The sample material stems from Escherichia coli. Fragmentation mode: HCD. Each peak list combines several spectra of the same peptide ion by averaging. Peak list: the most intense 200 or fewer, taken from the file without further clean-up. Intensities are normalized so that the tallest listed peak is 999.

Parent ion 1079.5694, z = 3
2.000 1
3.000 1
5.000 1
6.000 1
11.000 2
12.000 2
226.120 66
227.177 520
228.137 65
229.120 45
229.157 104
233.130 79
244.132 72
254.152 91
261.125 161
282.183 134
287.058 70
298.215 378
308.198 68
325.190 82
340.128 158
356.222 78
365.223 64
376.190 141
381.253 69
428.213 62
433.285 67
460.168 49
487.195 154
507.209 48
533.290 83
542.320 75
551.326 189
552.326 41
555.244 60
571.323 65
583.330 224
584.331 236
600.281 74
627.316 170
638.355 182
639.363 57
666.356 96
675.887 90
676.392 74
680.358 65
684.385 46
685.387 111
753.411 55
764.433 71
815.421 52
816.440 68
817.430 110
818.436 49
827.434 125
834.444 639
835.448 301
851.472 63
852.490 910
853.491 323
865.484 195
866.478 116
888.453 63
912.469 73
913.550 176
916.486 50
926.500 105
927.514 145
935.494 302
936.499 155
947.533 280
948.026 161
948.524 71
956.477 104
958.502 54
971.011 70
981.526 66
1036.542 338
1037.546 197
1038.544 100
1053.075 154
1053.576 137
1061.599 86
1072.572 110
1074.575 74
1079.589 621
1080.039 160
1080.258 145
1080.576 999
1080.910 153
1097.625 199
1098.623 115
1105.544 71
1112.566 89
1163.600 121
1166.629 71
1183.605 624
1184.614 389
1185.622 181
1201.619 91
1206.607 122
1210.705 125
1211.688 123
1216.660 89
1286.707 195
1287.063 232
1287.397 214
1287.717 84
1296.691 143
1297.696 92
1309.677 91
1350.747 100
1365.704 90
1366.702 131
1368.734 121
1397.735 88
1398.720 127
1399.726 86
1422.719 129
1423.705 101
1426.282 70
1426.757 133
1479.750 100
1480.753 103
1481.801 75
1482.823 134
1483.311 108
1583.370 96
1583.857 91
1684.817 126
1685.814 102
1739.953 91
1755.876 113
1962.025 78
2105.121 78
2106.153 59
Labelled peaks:
551.326  y5
666.356  y6 +N[+0.9840]
834.444  y8 +PA
935.494  y9 +T
1036.542  y10 +T
1183.605  y11 +F
1296.691  y12 +I
1397.735  y13 +T
1684.817  y16 +GDD
1755.876  y17 +A
227.177  b2 +LL
542.320  b5 +DSL
927.514  b9
1097.625  b11 +GI
1210.705  b12 +L
971.011  b20(2+)
229.157  y2-NH3
816.440  y8-H2O
817.430  y8-NH3
1350.747  b14-H2O
675.887  b14-H2O(2+)
1079.589  precursor(3+)
552.326  y5 isotope
676.392  b14-H2O(2+) isotope
818.436  y8-NH3 isotope
835.448  y8 isotope
936.499  y9 isotope
1037.546  y10 isotope
1038.544  y10 2nd isotope
1098.623  b11 isotope
1184.614  y11 isotope
1185.622  y11 2nd isotope
1211.688  b12 isotope
1297.696  y12 isotope
1398.720  y13 isotope
1399.726  y13 2nd isotope
1685.814  y16 isotope
Possible sequences: {"LLDSLGKAEGILGTIAGDDTIFTTPAN[+0.9840]GFTVK": "99%"}
Modifications: deamidation on N27
Chemical formula: C145H234N34O49
Monoisotopic mass: 3235.6864 Da
Share of listed intensity explained: 37%
Bond coverage: 15 of 31
Protein match: Arginine repressor (argR, P0A6D0)
Residues: 111-142
Species: Escherichia coli
Residues the ladder does not order: D3-L5, G6-E9, G10-I11, G13-I15, G17-D19, P25-A26, G28-K32